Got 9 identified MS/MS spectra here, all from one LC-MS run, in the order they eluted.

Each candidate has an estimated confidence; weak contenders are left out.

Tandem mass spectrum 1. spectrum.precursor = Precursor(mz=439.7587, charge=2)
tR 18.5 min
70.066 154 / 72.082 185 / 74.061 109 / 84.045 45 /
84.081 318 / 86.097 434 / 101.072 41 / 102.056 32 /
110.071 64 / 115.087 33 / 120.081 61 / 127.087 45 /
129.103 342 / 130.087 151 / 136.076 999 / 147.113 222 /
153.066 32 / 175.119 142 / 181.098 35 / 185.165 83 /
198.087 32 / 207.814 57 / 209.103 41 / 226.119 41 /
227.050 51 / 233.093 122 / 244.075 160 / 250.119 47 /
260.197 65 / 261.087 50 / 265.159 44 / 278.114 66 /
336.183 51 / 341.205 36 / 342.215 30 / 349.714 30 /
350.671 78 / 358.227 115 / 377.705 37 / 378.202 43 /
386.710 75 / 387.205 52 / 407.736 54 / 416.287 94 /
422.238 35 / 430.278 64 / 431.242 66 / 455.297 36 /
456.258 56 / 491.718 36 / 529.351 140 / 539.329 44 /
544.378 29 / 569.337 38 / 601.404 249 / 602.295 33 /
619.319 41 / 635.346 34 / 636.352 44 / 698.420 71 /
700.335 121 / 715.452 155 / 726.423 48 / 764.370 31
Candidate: YNGKGVLK
Est. probability: 0.99
Alternatives: none
Chemical formula: C40H67N11O11
Order not fixed by the main ion series: G5-V6
Peak assignments: 147.113 -> y1 | 260.197 -> y2 | 416.287 -> y4 | 544.378 -> y5 | 601.404 -> y6 | 715.452 -> y7 | 358.227 -> y7++ | 278.114 -> b2 | 619.319 -> b6 | 129.103 -> y1-H2O | 130.087 -> y1-NH3 | 698.420 -> y7-NH3 | 349.714 -> y7-NH3++ | 261.087 -> b2-NH3 | 602.295 -> b6-NH3 | 250.119 -> a2 | 431.242 -> p-NH3++ | 342.215 -> internal GKGV | 72.082 -> imm. V | 84.081 -> imm. K-NH3 | 86.097 -> imm. L/I | 136.076 -> imm. Y

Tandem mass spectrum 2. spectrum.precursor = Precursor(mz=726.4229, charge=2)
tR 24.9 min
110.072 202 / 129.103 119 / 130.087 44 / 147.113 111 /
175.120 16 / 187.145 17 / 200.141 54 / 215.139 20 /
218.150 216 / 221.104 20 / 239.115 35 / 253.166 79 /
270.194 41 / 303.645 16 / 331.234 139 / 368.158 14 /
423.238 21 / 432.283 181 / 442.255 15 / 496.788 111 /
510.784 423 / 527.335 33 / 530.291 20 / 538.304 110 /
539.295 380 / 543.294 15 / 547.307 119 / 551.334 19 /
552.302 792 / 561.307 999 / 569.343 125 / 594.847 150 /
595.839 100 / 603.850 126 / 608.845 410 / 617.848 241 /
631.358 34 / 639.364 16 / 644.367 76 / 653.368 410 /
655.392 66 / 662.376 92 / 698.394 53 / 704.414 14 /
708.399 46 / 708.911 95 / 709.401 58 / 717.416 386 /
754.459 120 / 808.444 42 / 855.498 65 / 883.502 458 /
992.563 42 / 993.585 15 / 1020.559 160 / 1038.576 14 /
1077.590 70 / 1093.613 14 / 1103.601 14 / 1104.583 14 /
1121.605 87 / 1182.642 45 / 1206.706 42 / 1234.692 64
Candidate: LRGSLQVEHTIAK
Est. probability: 0.99
Alternatives: none
Chemical formula: C63H110N20O19
Order not fixed by the main ion series: L1-R2, G3-L5
Peak assignments: 147.113 -> y1 | 218.150 -> y2 | 331.234 -> y3 | 432.283 -> y4 | 569.343 -> y5 | 1182.642 -> y11 | 270.194 -> b2 | 527.335 -> b5 | 655.392 -> b6 | 754.459 -> b7 | 883.502 -> b8 | 442.255 -> b8++ | 1020.559 -> b9 | 510.784 -> b9++ | 1121.605 -> b10 | 561.307 -> b10++ | 1234.692 -> b11 | 617.848 -> b11++ | 653.368 -> b12++ | 129.103 -> y1-H2O | 130.087 -> y1-NH3 | 200.141 -> y2-H2O | 551.334 -> y5-H2O | 253.166 -> b2-NH3 | 1103.601 -> b10-H2O | 1104.583 -> b10-NH3 | 552.302 -> b10-H2O++ | 608.845 -> b11-H2O++ | 644.367 -> b12-H2O++ | 992.563 -> a9 | 1093.613 -> a10 | 717.416 -> p-H2O++ | 187.145 -> internal TI-CO | 215.139 -> internal TI | 221.104 -> internal HT-H2O | 239.115 -> internal HT | 368.158 -> internal EHT | 423.238 -> internal HTIA | 110.072 -> imm. H

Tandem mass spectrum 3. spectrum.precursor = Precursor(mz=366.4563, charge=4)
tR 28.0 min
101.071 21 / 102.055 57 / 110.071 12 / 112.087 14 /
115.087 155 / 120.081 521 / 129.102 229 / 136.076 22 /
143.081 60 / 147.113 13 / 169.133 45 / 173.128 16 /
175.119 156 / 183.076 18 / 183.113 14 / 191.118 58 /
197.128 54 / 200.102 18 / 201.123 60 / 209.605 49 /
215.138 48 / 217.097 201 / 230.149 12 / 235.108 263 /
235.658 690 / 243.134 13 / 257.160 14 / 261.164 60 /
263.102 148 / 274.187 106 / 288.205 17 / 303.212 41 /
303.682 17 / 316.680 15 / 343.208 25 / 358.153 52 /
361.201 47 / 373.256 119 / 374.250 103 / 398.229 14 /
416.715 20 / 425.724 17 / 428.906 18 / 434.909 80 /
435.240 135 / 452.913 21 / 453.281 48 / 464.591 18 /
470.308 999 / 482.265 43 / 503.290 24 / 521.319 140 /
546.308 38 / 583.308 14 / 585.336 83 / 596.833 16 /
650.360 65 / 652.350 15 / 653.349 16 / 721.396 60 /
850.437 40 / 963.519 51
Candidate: AAQTKLEAEFAKR
Est. probability: 0.99
Alternatives: none
Chemical formula: C64H107N19O20
Order not fixed by the main ion series: none
Peak assignments: 175.119 -> y1 | 303.212 -> y2 | 374.250 -> y3 | 521.319 -> y4 | 261.164 -> y4++ | 650.360 -> y5 | 721.396 -> y6 | 361.201 -> y6++ | 850.437 -> y7 | 425.724 -> y7++ | 963.519 -> y8 | 482.265 -> y8++ | 546.308 -> y9++ | 596.833 -> y10++ | 398.229 -> y10+++ | 464.591 -> y12+++ | 143.081 -> b2 | 316.680 -> y5-H2O++ | 416.715 -> y7-H2O++ | 652.350 -> y11-NH3++ | 115.087 -> a2 | 101.071 -> imm. Q | 102.055 -> imm. E | 112.087 -> imm. R-NH3 | 120.081 -> imm. F

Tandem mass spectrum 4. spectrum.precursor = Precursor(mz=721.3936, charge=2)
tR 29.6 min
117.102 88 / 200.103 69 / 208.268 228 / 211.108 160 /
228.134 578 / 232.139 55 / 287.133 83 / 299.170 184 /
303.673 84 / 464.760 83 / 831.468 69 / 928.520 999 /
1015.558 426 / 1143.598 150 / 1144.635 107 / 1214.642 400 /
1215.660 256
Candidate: VQAQSPGGATLTVGR
Est. probability: 0.90
Alternatives: none
Chemical formula: C60H104N20O21
Order not fixed by the main ion series: V1-Q2, G7-V13, G14-R15
Peak assignments: 232.139 -> y2 | 831.468 -> y9 | 928.520 -> y10 | 464.760 -> y10++ | 1015.558 -> y11 | 1143.598 -> y12 | 1214.642 -> y13 | 228.134 -> b2 | 299.170 -> b3 | 211.108 -> b2-NH3 | 200.103 -> internal QA | 287.133 -> internal AQS

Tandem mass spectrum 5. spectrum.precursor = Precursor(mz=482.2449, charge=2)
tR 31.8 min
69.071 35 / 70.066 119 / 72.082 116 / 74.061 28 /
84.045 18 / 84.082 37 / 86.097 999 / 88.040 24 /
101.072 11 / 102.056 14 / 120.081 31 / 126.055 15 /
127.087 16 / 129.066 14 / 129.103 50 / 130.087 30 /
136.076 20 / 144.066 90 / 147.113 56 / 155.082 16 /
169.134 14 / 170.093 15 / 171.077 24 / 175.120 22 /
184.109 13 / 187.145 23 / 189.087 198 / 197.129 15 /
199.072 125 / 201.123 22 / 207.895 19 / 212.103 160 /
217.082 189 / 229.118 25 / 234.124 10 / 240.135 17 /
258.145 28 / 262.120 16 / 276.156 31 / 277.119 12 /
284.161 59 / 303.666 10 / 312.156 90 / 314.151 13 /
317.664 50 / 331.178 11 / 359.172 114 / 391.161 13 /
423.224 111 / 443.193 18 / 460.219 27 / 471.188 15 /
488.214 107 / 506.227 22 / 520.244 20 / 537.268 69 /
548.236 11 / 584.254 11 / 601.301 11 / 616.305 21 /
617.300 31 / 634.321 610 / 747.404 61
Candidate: DTIPNFEK
Est. probability: 0.99
Alternatives: none
Chemical formula: C43H66N10O15
Order not fixed by the main ion series: D1-T2
Peak assignments: 147.113 -> y1 | 276.156 -> y2 | 423.224 -> y3 | 537.268 -> y4 | 634.321 -> y5 | 317.664 -> y5++ | 747.404 -> y6 | 217.082 -> b2 | 129.103 -> y1-H2O | 130.087 -> y1-NH3 | 258.145 -> y2-H2O | 520.244 -> y4-NH3 | 616.305 -> y5-H2O | 617.300 -> y5-NH3 | 199.072 -> b2-H2O | 312.156 -> b3-H2O | 88.040 -> a1 | 189.087 -> a2 | 184.109 -> internal PN-CO | 212.103 -> internal PN | 234.124 -> internal NF-CO | 262.120 -> internal NF | 277.119 -> internal FE | 359.172 -> internal PNF | 391.161 -> internal NFE | 488.214 -> internal PNFE | 70.066 -> imm. P | 74.061 -> imm. T | 84.045 -> imm. E-H2O | 84.082 -> imm. K-NH3 | 86.097 -> imm. L/I | 102.056 -> imm. E | 120.081 -> imm. F

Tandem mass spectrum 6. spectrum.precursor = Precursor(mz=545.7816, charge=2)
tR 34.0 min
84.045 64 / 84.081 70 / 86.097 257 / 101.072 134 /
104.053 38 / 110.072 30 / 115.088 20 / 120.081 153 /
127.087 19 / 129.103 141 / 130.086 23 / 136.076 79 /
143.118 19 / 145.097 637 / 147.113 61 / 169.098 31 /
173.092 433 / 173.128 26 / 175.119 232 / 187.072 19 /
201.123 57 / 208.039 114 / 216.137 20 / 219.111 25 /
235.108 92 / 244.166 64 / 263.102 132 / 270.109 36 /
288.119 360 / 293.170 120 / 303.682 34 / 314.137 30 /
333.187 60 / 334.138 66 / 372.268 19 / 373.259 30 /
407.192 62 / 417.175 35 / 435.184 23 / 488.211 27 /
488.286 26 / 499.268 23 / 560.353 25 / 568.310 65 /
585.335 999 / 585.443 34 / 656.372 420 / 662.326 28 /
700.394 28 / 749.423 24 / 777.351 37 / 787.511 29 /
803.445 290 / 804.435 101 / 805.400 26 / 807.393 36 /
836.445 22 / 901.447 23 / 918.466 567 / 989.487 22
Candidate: TADFAPALER
Est. probability: 0.99
Alternatives: none
Chemical formula: C48H75N13O16
Order not fixed by the main ion series: T1-A2, A7-E9
Peak assignments: 175.119 -> y1 | 488.286 -> y4 | 585.335 -> y5 | 293.170 -> y5++ | 656.372 -> y6 | 803.445 -> y7 | 918.466 -> y8 | 173.092 -> b2 | 288.119 -> b3 | 435.184 -> b4 | 568.310 -> y5-NH3 | 901.447 -> y8-NH3 | 270.109 -> b3-H2O | 417.175 -> b4-H2O | 488.211 -> b5-H2O | 145.097 -> a2 | 407.192 -> a4 | 169.098 -> internal AP | 187.072 -> internal AD | 219.111 -> internal FA | 235.108 -> internal DF-CO | 263.102 -> internal DF | 334.138 -> internal ADF | 84.045 -> imm. E-H2O | 86.097 -> imm. L/I | 120.081 -> imm. F

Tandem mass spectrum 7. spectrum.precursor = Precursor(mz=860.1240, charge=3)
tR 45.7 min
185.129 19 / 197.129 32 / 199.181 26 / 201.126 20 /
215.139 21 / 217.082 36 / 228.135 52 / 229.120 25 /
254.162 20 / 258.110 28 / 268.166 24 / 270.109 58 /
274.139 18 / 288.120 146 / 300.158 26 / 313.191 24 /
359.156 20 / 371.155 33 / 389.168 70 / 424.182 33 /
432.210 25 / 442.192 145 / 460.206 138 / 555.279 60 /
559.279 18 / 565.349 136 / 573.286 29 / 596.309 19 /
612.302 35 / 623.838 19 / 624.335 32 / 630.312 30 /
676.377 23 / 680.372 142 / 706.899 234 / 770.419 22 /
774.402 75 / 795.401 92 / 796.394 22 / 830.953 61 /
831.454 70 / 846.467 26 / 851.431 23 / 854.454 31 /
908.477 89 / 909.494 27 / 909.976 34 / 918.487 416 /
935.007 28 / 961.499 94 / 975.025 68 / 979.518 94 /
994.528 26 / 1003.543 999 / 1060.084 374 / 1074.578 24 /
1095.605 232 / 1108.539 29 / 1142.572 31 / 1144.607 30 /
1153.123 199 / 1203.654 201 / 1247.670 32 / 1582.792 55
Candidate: TATDAIGIPRPEITYAIDDYVKR
Est. probability: 0.99
Alternatives: none
Chemical formula: C115H184N30O37
Order not fixed by the main ion series: T1-A2, P9-R10, P11-T14, Y20-R23
Peak assignments: 565.349 -> y4 | 680.372 -> y5 | 795.401 -> y6 | 908.477 -> y7 | 979.518 -> y8 | 1142.572 -> y9 | 1582.792 -> y13 | 918.487 -> y15++ | 975.025 -> y16++ | 1003.543 -> y17++ | 1060.084 -> y18++ | 1095.605 -> y19++ | 1153.123 -> y20++ | 1203.654 -> y21++ | 274.139 -> b3 | 389.168 -> b4 | 460.206 -> b5 | 573.286 -> b6 | 630.312 -> b7 | 961.499 -> y8-H2O | 909.494 -> y15-H2O++ | 909.976 -> y15-NH3++ | 994.528 -> y17-H2O++ | 1144.607 -> y20-NH3++ | 371.155 -> b4-H2O | 442.192 -> b5-H2O | 555.279 -> b6-H2O | 612.302 -> b7-H2O | 432.210 -> a5 | 854.454 -> p-NH3+++ | 185.129 -> internal AI | 197.129 -> internal IT-H2O | 201.126 -> internal ID-CO | 215.139 -> internal IT | 217.082 -> internal TD | 229.120 -> internal ID | 254.162 -> internal PR | 268.166 -> internal GIP | 270.109 -> internal ATD-H2O | 288.120 -> internal ATD | 300.158 -> internal DAI | 359.156 -> internal ATDA

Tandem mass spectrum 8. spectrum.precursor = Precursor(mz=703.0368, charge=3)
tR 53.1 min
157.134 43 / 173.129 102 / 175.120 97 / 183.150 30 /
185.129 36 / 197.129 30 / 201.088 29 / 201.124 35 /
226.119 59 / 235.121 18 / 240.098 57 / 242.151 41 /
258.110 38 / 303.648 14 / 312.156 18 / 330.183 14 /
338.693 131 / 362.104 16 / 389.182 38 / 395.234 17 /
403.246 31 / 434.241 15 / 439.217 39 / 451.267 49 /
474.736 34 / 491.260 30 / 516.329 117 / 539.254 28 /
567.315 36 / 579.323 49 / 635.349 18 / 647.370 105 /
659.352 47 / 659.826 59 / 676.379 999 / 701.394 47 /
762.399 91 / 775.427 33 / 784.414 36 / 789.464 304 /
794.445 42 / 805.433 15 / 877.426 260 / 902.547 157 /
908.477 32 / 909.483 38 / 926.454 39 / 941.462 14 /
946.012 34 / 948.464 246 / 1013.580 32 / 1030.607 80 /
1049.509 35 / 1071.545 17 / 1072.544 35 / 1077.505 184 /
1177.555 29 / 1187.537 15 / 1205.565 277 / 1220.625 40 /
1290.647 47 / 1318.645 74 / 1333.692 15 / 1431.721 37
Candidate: RVFIMDDAEQLLPQYLR
Est. probability: 0.99
Alternatives: none
Chemical formula: C95H151N25O27S
Order not fixed by the main ion series: R1-F3, Y15-L16
Peak assignments: 175.120 -> y1 | 451.267 -> y3 | 579.323 -> y4 | 676.379 -> y5 | 338.693 -> y5++ | 789.464 -> y6 | 395.234 -> y6++ | 902.547 -> y7 | 1030.607 -> y8 | 403.246 -> b3 | 516.329 -> b4 | 647.370 -> b5 | 762.399 -> b6 | 877.426 -> b7 | 439.217 -> b7++ | 948.464 -> b8 | 474.736 -> b8++ | 1077.505 -> b9 | 539.254 -> b9++ | 1205.565 -> b10 | 1318.645 -> b11 | 659.826 -> b11++ | 1431.721 -> b12 | 434.241 -> y3-NH3 | 659.352 -> y5-NH3 | 330.183 -> y5-NH3++ | 1013.580 -> y8-NH3 | 1049.509 -> a9 | 1290.647 -> a11 | 201.088 -> internal AE | 226.119 -> internal PQ | 240.098 -> internal EQ-H2O | 242.151 -> internal QL | 258.110 -> internal EQ | 362.104 -> internal MDD | 389.182 -> internal PQY

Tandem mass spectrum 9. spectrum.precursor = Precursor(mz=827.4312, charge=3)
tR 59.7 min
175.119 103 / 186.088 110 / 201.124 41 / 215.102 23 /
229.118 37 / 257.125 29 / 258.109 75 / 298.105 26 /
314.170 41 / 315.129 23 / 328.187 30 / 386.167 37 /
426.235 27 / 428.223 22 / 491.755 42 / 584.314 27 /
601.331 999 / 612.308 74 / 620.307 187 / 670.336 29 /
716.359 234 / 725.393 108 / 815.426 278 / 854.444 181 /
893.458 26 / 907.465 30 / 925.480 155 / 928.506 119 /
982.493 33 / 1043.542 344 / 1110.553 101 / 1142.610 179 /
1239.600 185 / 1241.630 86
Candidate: TPVGAWIEVGQEVADIVDPLTDR
Est. probability: 0.90
Alternatives: none
Chemical formula: C110H174N28O37
Order not fixed by the main ion series: T1-A5, V9-A14, P19-D22
Peak assignments: 175.119 -> y1 | 601.331 -> y5 | 716.359 -> y6 | 815.426 -> y7 | 928.506 -> y8 | 1043.542 -> y9 | 426.235 -> b5 | 612.308 -> b6 | 725.393 -> b7 | 854.444 -> b8 | 584.314 -> y5-NH3 | 186.088 -> internal GQ | 201.124 -> internal EV-CO | 215.102 -> internal VD | 229.118 -> internal EV | 258.109 -> internal QE | 315.129 -> internal GQE | 328.187 -> internal DIV

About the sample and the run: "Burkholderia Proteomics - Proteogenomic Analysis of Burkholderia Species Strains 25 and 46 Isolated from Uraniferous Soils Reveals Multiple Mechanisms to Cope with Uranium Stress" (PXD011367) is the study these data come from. Material from Burkholderia sp. H5.7(2011) was analysed. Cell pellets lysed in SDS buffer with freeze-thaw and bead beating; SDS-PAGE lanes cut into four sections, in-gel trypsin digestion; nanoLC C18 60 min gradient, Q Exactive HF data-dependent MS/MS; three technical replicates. Protease used: trypsin.